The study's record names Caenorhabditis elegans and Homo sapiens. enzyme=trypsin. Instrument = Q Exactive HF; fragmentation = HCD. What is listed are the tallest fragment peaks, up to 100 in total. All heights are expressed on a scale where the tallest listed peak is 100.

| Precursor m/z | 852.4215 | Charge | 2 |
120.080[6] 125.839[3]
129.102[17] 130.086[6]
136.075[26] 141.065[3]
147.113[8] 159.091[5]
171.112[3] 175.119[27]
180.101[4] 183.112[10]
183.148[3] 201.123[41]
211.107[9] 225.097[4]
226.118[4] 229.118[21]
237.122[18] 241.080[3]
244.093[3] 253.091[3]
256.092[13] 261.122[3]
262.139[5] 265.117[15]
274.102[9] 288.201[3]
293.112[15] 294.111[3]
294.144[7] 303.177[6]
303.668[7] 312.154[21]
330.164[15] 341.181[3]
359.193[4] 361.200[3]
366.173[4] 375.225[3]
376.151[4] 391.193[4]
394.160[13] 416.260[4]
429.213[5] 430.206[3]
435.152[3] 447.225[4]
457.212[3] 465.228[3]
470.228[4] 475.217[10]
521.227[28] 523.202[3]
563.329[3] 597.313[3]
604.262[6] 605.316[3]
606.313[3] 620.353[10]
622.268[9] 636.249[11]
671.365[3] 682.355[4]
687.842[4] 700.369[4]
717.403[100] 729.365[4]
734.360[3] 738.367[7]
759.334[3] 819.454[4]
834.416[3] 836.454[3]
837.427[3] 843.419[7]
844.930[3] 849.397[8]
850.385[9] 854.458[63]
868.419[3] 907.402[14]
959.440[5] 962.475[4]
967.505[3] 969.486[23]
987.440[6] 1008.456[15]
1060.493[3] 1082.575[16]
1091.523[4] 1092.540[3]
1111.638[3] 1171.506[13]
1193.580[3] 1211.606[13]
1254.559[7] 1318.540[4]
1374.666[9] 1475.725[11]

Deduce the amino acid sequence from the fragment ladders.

The precursor is at m/z 852.4215, its charge is 2+, and its neutral mass is 1702.828 Da.

y fragments, read from the C-terminus, starting with one water and one proton (19.018):
y1 175.119: +156.101 = R
y2 288.201: +113.082 = L/I
y3 416.260: +128.059 = Q
y4 563.329: +147.069 = F
y5 620.353: +57.024 = G
y6 717.403: +97.050 = P
y7 854.458: +137.055 = H
y8 969.486: +115.028 = D
y9 1082.575: +113.089 = L/I
y10 1211.606: +129.031 = E
y11 1374.666: +163.060 = Y
y12 1475.725: +101.059 = T
Subtracting the last y ion from MH+: 228.11 = maybe D + L/I, or E + V, or M + P; order not shown

b series read N-terminus first; origin at a proton (1.007):
b2 229.118: +228.111 = maybe D + L/I, or E + V, or M + P; order not shown
b3 330.164: +101.046 = T
b5 622.268: +292.104 = maybe E + Y; order not shown
b7 850.385: +228.117 = maybe D + L/I, or E + V; order not shown
b8 987.440: +137.055 = H

Partial sequence: <228.111>TYELDHPGFQLR. I and L are not distinguished.

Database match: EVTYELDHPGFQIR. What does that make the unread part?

228.111: EV, 228.111 by calculation
Whole peptide: calculated 1702.831 Da, measured 1702.828.

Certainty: very strong
Assigned peaks:
F immonium	120.080
Y immonium	136.075
y1	175.119
a2	201.123
b2-H2O	211.107
int DH-CO	225.097
b2	229.118
int TY-CO	237.122
int DH	253.091
int TY	265.117
y2	288.201
int YE	293.112
b3-H2O	312.154
b3	330.164
int LDH	366.173
int TYE-H2O	376.151
int TYE	394.160
y3	416.260
int PGFQ	430.206
b4-H2O	475.217
y4	563.329
y10-H2O^2	597.313
b5-H2O	604.262
y10^2	606.313
y5	620.353
b5	622.268
y11^2	687.842
y6-NH3	700.369
y6	717.403
y12-H2O^2	729.365
y12^2	738.367
y7-NH3	837.427
p-H2O^2	843.419
b7	850.385
y7	854.458
a8	959.440
y8	969.486
b8	987.440
y9	1082.575
y10	1211.606
y11	1374.666
y12	1475.725
Likely interfering peptide: GTDIM[Oxidation]YTGTLDC[Carbamidomethyl]WR, charge 2, m/z 852.87; its peaks: b3 274.102, y2 361.200, y3 521.227, y7 907.402, y8 1008.456